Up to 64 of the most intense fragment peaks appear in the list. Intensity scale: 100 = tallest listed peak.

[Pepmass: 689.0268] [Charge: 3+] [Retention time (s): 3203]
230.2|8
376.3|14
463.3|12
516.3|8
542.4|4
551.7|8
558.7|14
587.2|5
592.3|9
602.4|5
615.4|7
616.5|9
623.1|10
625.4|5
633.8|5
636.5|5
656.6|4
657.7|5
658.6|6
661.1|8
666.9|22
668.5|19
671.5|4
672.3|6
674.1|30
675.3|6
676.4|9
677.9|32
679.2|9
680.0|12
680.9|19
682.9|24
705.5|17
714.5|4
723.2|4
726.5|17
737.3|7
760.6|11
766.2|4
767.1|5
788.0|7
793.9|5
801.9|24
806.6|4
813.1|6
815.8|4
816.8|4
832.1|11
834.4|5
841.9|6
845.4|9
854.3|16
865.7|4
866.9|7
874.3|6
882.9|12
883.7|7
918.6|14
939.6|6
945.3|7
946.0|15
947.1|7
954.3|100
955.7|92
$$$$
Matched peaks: nothing assigned
Matches: no peptide assigned
Observed mass: 2064.059 Da

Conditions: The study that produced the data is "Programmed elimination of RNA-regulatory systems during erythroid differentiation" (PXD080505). Species listed for the study: Homo sapiens and Mus musculus. The study asks how the CTLH (GID) ubiquitin ligase complex, directed by YPEL5, eliminates RNA-regulatory proteins during late erythropoiesis. These runs are the 12 basic reversed-phase fractions of one TMT-multiplexed proteomics experiment on sorted blood reticulocytes, apparently comparing mice deficient in UBE2H or MAEA (CTLH pathway components) with controls. The sample: material: sorted blood reticulocytes; method: TMT multiplexed, SPS-MS3 with FAIMS; fraction: BPRP fraction 04. Protease used: trypsin. The fragmentation method was CID. Expect fragment mass errors of up to 0.5 m/z.